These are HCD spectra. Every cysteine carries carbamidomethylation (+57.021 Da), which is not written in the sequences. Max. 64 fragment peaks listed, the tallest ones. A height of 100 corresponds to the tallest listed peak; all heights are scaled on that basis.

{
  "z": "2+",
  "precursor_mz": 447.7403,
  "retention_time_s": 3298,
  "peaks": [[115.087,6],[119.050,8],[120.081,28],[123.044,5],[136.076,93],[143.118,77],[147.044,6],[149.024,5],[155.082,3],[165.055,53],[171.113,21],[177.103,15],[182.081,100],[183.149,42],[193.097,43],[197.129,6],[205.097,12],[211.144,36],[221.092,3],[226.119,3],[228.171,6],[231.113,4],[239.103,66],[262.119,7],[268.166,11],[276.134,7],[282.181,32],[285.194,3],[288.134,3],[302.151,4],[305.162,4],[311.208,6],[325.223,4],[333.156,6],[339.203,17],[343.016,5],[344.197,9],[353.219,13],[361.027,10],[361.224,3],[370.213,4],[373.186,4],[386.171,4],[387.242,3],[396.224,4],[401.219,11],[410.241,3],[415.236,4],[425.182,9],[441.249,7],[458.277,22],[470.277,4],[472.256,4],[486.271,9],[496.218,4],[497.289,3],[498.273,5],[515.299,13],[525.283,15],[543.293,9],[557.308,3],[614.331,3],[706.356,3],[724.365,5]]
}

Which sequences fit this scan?
  AVPLAGFGY, probability 0.98

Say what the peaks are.
  120.081 Imm-F
  136.076 Imm-Y
  143.118 a2
  171.113 b2
  177.103 GF-28 internal
  182.081 y1
  183.149 PL-28 internal
  197.129 VP internal
  205.097 GF internal
  211.144 PL internal
  221.092 y2-18
  239.103 y2
  262.119 GFG internal
  268.166 b3
  276.134 AGF internal
  282.181 PLA internal
  333.156 AGFG internal
  339.203 PLAG internal
  386.171 y3
  425.182 y4-18
  486.271 PLAGF internal
  543.293 PLAGFG internal
  724.365 y7

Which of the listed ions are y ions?
y1, y2, y3 and y7.

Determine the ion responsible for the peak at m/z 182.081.
Ion y1 is the peak at m/z 182.081: the last residue (Y), charge 1+.

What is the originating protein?
[Pyruvate dehydrogenase (acetyl-transferring)] kinase isozyme 1, mitochondrial (PDK1, Q15118), residues 349 to 357.

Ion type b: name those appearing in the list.
b2 and b3.